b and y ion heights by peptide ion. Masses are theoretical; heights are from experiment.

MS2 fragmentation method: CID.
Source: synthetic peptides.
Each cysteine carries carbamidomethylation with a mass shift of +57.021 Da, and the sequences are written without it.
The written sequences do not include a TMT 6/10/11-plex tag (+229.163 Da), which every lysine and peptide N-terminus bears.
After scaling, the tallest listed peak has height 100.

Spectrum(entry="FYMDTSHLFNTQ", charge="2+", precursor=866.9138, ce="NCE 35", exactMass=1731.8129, MZ=np.array([248.124, 362.167, 377.239, 380.193, 474.233, 509.235, 540.302, 556.258, 612.800, 622.320, 671.342, 678.798, 686.334, 743.355, 759.378, 786.369, 793.879, 846.410, 887.417, 947.458, 974.449, 1062.485, 1111.508, 1193.526, 1224.592, 1356.589, 1371.661, 1485.703]), i=np.array([2, 2, 6, 1, 4, 6, 5, 78, 100, 6, 7, 2, 52, 78, 9, 70, 92, 8, 13, 15, 40, 3, 47, 2, 52, 4, 22, 4]), ann=["y2", "y3", "b1", "y6++", "y8++", "y4", "b2", "b7++", "b8++", "y5", "b3", "y11++", "b9++", "b10++", "y6", "b4", "b11++", "y7", "b5", "y8", "b6", "y9", "b7", "y10", "b8", "y11", "b9", "b10"])

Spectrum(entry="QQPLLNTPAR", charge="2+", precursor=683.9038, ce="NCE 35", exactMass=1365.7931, MZ=np.array([343.209, 358.229, 444.257, 486.287, 558.299, 583.340, 671.383, 696.424, 784.468, 809.508, 881.520, 923.551, 1009.579, 1024.599, 1121.652, 1192.689]), i=np.array([6, 38, 9, 60, 7, 2, 6, 16, 4, 21, 100, 18, 39, 25, 2, 10]), ann=["y3", "b1", "y4", "b2", "y5", "b3", "y6", "b4", "y7", "b5", "y8", "b6", "y9", "b7", "b8", "b9"])

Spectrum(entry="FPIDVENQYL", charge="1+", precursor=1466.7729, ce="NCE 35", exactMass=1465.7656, MZ=np.array([474.291, 587.375, 702.402, 801.471, 930.513, 1044.556, 1090.542, 1172.615, 1335.678]), i=np.array([2, 9, 100, 27, 46, 27, 35, 83, 92]), ann=["b2", "b3", "b4", "b5", "b6", "b7", "y9", "b8", "b9"])

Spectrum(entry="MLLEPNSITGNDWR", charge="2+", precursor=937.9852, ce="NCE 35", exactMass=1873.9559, MZ=np.array([361.211, 474.295, 476.225, 587.379, 647.290, 716.421, 748.337, 813.474, 861.421, 927.517, 948.453, 1014.549, 1062.496, 1127.633, 1159.549, 1228.681, 1285.702, 1288.592, 1399.745, 1401.676, 1514.772, 1700.852]), i=np.array([81, 32, 2, 32, 4, 100, 10, 1, 4, 4, 3, 6, 3, 9, 94, 5, 1, 25, 3, 21, 63, 2]), ann=["b1", "b2", "y3", "b3", "y5", "b4", "y6", "b5", "y7", "b6", "y8", "b7", "y9", "b8", "y10", "b9", "b10", "y11", "b11", "y12", "b12", "b13"])

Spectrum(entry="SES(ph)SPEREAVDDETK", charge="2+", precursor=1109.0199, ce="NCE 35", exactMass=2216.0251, MZ=np.array([317.202, 376.276, 446.245, 477.323, 606.366, 613.243, 646.338, 691.314, 700.275, 721.393, 748.827, 759.386, 797.328, 802.902, 836.420, 870.862, 886.401, 921.386, 926.371, 935.488, 950.922, 1006.525, 1082.472, 1135.568, 1211.514, 1282.551, 1291.669, 1381.620, 1496.647, 1517.765, 1604.797, 1611.674, 1740.716, 1771.795, 1841.764]), i=np.array([1, 17, 12, 20, 69, 3, 3, 2, 2, 100, 3, 7, 4, 5, 17, 5, 8, 13, 16, 10, 5, 45, 21, 7, 8, 5, 18, 7, 47, 19, 19, 27, 5, 7, 1]), ann=["b1", "y1", "b2", "y2", "y3", "b3", "y9++", "b10++", "b4", "y4", "b11++", "y11++", "b5", "y12++", "y5", "b13++", "y13++", "b14++", "b6", "y6", "y14++", "y7", "b7", "y8", "b8", "b9", "y9", "b10", "b11", "y11", "y12", "b12", "b13", "y13", "b14"])

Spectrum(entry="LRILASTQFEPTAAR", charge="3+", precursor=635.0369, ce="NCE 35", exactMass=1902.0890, MZ=np.array([250.181, 258.150, 306.723, 317.193, 343.254, 363.265, 398.784, 418.241, 442.300, 492.824, 499.355, 515.294, 556.853, 612.439, 644.336, 694.909, 725.523, 743.435, 780.928, 791.405, 793.959, 796.561, 829.477, 864.996, 883.593, 919.463, 984.640, 1020.511, 1107.543, 1112.699, 1178.580, 1259.767, 1388.810]), i=np.array([2, 3, 1, 2, 1, 2, 3, 4, 5, 6, 2, 71, 40, 1, 10, 100, 2, 4, 4, 32, 7, 4, 10, 14, 3, 6, 4, 2, 2, 8, 1, 2, 3]), ann=["b2++", "y5++", "b3++", "y3", "b1", "b4++", "b5++", "y4", "b6++", "b7++", "b2", "y5", "b8++", "b3", "y6", "b10++", "b4", "b11++", "y14++", "y7", "b12++", "b5", "b13++", "b14++", "b6", "y8", "b7", "y9", "y10", "b8", "y11", "b9", "b10"])

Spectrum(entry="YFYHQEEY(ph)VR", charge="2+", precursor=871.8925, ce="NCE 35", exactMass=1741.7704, MZ=np.array([388.155, 393.234, 452.184, 484.745, 517.217, 520.714, 540.302, 549.266, 602.245, 613.788, 646.260, 675.779, 703.365, 735.302, 775.302, 784.837, 840.424, 903.361, 968.483, 1040.420, 1097.525, 1203.483, 1226.568, 1350.551, 1469.598, 1568.666]), i=np.array([1, 23, 1, 5, 16, 2, 29, 6, 2, 7, 18, 15, 30, 9, 8, 9, 100, 1, 17, 32, 22, 22, 12, 18, 4, 12]), ann=["y5++", "b1", "y6++", "b5++", "y3", "y7++", "b2", "b6++", "y8++", "b7++", "y4", "y9++", "b3", "b8++", "y5", "b9++", "b4", "y6", "b5", "y7", "b6", "y8", "b7", "y9", "b8", "b9"])